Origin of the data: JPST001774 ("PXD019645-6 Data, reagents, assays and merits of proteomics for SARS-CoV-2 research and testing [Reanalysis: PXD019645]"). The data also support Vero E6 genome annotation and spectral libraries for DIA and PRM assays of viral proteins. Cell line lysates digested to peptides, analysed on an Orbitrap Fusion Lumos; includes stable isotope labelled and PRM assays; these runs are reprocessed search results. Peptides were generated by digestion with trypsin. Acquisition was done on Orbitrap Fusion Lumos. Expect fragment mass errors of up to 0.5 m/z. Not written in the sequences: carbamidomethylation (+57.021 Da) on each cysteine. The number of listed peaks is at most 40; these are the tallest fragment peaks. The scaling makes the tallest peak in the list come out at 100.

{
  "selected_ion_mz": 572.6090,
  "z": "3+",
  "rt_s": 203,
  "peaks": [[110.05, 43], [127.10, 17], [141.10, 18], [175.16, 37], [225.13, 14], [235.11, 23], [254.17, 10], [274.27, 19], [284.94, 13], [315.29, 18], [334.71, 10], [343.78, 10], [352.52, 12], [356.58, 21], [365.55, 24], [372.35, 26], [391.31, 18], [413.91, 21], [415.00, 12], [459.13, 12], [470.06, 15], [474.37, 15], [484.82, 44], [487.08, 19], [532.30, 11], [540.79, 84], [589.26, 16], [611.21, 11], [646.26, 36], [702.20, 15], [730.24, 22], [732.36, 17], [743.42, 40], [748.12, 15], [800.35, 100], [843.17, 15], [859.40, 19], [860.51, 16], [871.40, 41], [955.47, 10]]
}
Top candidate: HPSHSTTPAGPGDEVAR 99%
Molecular formula: C71H110N24O26 | Bond coverage: 9 of 16
Peaks accounted for: 110.05 = imm. H; 175.16 = y1; 235.11 = b2; 372.35 = y7++; 459.13 = b4 or b9++; 474.37 = y4; 484.82 = y10++; 487.08 = b10++; 589.26 = y5; 646.26 = y6; 730.24 = b7-H2O; 732.36 = y15-H2O++; 743.42 = y7; 800.35 = y8; 871.40 = y9; 955.47 = b10-H2O